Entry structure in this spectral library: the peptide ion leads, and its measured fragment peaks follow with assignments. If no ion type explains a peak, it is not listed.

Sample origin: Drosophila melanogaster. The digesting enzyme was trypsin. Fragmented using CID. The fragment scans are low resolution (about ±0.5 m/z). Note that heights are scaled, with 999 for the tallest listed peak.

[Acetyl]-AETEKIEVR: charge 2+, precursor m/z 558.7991
(243.15 78) b2+
(274.12 591) y2+
(326.07 146) b3-H2O+
(344.17 63) b3+
(403.23 153) y3+
(437.83 420) y7++
(455.10 97) b4-H2O+
(502.22 78) y8++
(516.34 319) y4+
(517.40 131) y4+ isotope
(549.78 999) prec-H2O++
(644.45 515) y5+
(645.45 163) y5+ isotope
(714.45 71) b6+
(773.49 110) y6+
(843.41 304) b7+
(874.64 117) y7+
Confidence: 0.99

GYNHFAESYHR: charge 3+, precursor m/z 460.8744
(136.03 82) imm(Y)
(174.96 376) y1+
(312.31 150) y2+
(442.25 153) y10+++
(444.80 385) b8-H2O++
(446.41 142) y7-H2O++
(475.28 159) y3+
(524.08 254) y8++
(562.33 349) y4+
(563.34 155) y4+ isotope
(580.96 999) y9++
(691.39 114) y5+
(819.47 113) b7+
Confidence: 0.99

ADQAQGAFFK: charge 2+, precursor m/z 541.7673
(187.08 70) b2+
(294.10 146) y2+
(315.04 301) b3+
(368.32 73) b4-H2O+
(386.25 138) b4+
(441.34 344) y3+
(448.77 287) y8++
(495.23 128) y4-NH3+
(497.23 208) b5-NH3+
(514.26 256) b5+
(515.08 77) b5+ isotope
(532.63 999) prec-H2O++
(569.36 451) y5+
(570.55 170) y5+ isotope
(697.52 408) y6+
(698.59 151) y6+ isotope
(768.50 385) y7+
(769.60 170) y7+ isotope
(789.50 89) b8+
Confidence: 0.99